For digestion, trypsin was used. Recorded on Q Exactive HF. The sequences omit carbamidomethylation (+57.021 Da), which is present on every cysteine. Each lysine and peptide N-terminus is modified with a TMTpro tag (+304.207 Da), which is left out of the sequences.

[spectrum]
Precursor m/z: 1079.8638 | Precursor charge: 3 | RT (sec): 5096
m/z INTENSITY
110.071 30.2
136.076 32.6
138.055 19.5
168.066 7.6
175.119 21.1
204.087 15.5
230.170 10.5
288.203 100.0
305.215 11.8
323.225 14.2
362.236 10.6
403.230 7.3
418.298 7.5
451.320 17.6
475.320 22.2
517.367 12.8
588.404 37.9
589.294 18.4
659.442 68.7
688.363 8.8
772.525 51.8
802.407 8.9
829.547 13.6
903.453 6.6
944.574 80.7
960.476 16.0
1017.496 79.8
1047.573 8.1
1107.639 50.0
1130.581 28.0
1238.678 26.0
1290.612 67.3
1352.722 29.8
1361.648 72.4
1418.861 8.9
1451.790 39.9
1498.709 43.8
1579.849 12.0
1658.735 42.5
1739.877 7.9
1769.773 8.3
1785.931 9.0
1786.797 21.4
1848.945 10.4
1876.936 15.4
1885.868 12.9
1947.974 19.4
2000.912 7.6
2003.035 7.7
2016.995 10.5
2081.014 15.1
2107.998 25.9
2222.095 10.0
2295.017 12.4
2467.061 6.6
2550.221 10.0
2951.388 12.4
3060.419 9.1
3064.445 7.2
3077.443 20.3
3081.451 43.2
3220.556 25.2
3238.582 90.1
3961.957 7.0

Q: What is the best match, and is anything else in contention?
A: GLLALGDYMNVQCHACIGGTNVGEDIR
Assignment confidence: 0.99
Lower-ranked matches: n/a

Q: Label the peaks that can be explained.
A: 110.071 (imm(H)), 136.076 (imm(Y)), 175.119 (y1), 288.203 (y2), 305.215 (intact tag), 362.236 (b1), 403.230 (y3), 475.320 (b2), 588.404 (b3), 589.294 (y5), 659.442 (b4), 688.363 (y6), 772.525 (b5), 802.407 (y7), 829.547 (b6), 903.453 (y8), 944.574 (b7), 960.476 (y9), 1017.496 (y10), 1107.639 (b8), 1130.581 (y11), 1238.678 (b9), 1290.612 (y12), 1352.722 (b10), 1361.648 (y13), 1451.790 (b11), 1498.709 (y14), 1579.849 (b12), 1658.735 (y15), 1739.877 (b13), 1769.773 (y16-NH3), 1786.797 (y16), 1848.945 (a14), 1876.936 (b14), 1885.868 (y17), 1947.974 (b15), 2107.998 (b16), 2550.221 (b21)

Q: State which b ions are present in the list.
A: b1, b2, b3, b4, b5, b6, b7, b8, b9, b10, b11, b12, b13, b14, b15, b16 and b21.